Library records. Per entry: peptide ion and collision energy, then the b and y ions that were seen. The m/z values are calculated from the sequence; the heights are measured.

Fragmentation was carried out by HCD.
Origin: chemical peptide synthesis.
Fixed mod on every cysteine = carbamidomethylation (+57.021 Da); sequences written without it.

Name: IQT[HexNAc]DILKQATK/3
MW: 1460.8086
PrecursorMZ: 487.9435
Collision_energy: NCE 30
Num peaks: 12
147.113 160 y(1)
242.150 999 b(2)
248.160 170 y(2)
319.198 130 y(3)
401.263 50 y(7)++
447.256 250 y(4)
458.777 40 y(8)++
572.316 20 b(8)++
575.351 300 y(5)
688.435 270 y(6)
801.519 170 y(7)
916.546 220 y(8)

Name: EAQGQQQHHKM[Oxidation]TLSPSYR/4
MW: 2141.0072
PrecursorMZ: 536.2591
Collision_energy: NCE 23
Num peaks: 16
201.087 61 b(2)
261.637 530 y(4)++
305.153 121 y(5)++
338.182 45 y(2)
425.214 91 y(3)
474.218 30 b(12)+++
500.917 15 y(12)+++
522.267 878 y(4)
543.604 91 y(13)+++
586.290 61 y(14)+++
605.297 999 y(15)+++
609.299 454 y(5)
618.314 30 y(10)++
647.983 303 y(16)+++
671.662 61 y(17)+++
810.881 15 b(14)++

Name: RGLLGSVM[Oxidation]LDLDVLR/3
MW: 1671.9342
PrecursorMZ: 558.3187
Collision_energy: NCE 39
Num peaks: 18
175.119 509 y(1)
288.203 140 y(2)
292.679 20 b(6)++
327.214 110 b(3)
342.214 20 b(7)++
387.271 699 y(3)
415.731 30 b(8)++
440.298 150 b(4)
497.319 280 b(5)
502.298 500 y(4)
584.352 999 b(6)
615.382 829 y(5)
683.420 979 b(7)
730.409 919 y(6)
830.455 290 b(8)
843.493 639 y(7)
990.529 80 y(8)
1058.566 50 b(10)

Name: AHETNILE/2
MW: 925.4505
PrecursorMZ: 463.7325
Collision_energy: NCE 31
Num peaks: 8
148.060 509 y(1)
209.103 210 b(2)
261.145 270 y(2)
338.146 220 b(3)
439.194 120 b(4)
553.237 759 b(5)
666.321 999 b(6)
779.405 40 b(7)

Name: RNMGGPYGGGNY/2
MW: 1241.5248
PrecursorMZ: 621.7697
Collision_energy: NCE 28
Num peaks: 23
182.081 330 y(1)
271.151 40 b(2)
296.124 130 y(2)
307.147 30 b(6)++
353.146 60 y(3)
388.679 50 b(7)++
402.192 120 b(3)
417.190 100 b(8)++
445.701 120 b(9)++
459.213 100 b(4)
467.188 90 y(5)
474.211 40 b(10)++
516.235 380 b(5)
531.233 50 b(11)++
613.287 150 b(6)
727.305 90 y(7)
776.351 999 b(7)
784.326 60 y(8)
833.372 450 b(8)
841.348 40 y(9)
890.394 380 b(9)
947.415 569 b(10)
1061.458 400 b(11)

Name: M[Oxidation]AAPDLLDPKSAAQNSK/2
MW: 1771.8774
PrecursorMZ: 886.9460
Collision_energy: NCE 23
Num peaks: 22
219.080 300 b(2)
234.145 20 y(2)
290.117 300 b(3)
348.188 40 y(3)
476.246 20 y(4)
502.197 40 b(5)
547.283 40 y(5)
615.281 80 b(6)
618.321 20 y(6)
636.351 40 y(12)++
705.353 60 y(7)
728.365 100 b(7)
742.391 699 y(14)++
777.910 260 y(15)++
813.428 20 y(16)++
813.893 20 b(16)++
843.392 500 b(8)
930.500 999 y(9)
1045.527 160 y(10)
1158.611 100 y(11)
1271.695 60 y(12)
1483.775 380 y(14)